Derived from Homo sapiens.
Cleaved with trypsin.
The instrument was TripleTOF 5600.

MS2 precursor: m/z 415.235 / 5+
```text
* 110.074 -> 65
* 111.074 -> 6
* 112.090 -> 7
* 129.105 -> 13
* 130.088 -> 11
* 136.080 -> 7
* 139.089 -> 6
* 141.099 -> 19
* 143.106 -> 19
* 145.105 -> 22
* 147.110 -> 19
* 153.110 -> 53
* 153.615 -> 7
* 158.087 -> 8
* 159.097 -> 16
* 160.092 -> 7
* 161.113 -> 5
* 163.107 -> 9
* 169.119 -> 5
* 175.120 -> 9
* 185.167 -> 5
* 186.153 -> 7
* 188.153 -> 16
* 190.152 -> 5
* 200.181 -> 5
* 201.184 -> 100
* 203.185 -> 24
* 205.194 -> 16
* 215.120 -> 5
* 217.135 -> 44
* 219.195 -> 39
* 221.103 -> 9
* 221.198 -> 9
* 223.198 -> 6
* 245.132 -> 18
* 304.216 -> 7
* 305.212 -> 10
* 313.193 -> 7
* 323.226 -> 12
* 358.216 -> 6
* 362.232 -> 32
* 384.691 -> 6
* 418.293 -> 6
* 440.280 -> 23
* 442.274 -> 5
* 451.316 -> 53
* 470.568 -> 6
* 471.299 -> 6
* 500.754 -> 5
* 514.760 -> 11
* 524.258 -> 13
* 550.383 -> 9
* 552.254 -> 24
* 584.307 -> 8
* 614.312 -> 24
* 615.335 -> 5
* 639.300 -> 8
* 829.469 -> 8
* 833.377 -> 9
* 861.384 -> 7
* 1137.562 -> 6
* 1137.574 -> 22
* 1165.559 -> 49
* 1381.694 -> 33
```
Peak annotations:
- y1 +K(itraq8), 451.316
- y2 +V, 550.383
- b1 +(itraq8)-G, 362.232
- b3 +HD, 614.312
- b6^2+ +ERE, 514.760
- b7 +H, 1165.559
- b9^3+ +PF, 470.568
- a2, 471.299
- a7, 1137.562
- intact tag, 305.212
What it could be: {"(itraq8)-GHDEREHPFLVK(itraq8)": "99%"}
Mods: an iTRAQ 8-plex tag on the N-terminus and an iTRAQ 8-plex tag on K12 | Molecular formula: C79[13C]14H146N26[15N]2O25 | Calculated monoisotopic mass: 2071.1424 Da | Explained intensity: 20% | Cleavages seen: 7 of 11 | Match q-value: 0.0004 | From protein: DNA-dependent protein kinase catalytic subunit (PRKDC, P78527) | Measured neutral mass: 2071.139 Da